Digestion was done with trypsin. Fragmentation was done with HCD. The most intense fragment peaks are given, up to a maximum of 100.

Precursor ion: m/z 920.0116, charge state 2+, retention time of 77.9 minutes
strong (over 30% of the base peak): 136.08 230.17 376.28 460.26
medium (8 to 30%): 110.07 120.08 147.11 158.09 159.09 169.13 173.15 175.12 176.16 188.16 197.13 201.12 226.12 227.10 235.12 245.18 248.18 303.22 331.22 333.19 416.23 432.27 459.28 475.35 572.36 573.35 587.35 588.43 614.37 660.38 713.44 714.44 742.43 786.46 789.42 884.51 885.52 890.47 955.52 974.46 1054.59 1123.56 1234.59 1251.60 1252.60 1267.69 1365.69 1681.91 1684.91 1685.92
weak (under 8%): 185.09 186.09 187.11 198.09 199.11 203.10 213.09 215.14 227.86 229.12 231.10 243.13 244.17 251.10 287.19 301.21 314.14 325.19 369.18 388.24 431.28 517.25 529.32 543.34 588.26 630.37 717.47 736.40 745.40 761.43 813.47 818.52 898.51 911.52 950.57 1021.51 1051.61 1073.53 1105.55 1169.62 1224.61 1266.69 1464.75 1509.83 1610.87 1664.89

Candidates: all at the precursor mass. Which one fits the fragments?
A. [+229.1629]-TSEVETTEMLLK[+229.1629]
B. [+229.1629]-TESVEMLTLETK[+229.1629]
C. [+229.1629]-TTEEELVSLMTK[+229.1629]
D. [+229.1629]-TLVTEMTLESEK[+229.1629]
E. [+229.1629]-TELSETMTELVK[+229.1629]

Answer: E, [+229.1629]-TELSETMTELVK[+229.1629].

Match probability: 0.99
Identified fragments:
  376.28 y1 +K[+229.1629]
  475.35 y2 +V
  588.43 y3 +L
  717.47 y4 +E
  818.52 y5 +T
  1266.69 y9
  331.22 b1 +[+229.1629]-T
  460.26 b2 +E
  573.35 b3 +L
  660.38 b4 +S
  789.42 b5 +E
  890.47 b6 +T
  1021.51 b7 +M
  1251.60 b9 +TE
  303.22 a1
  432.27 a2
  761.43 a5
  230.17 intact tag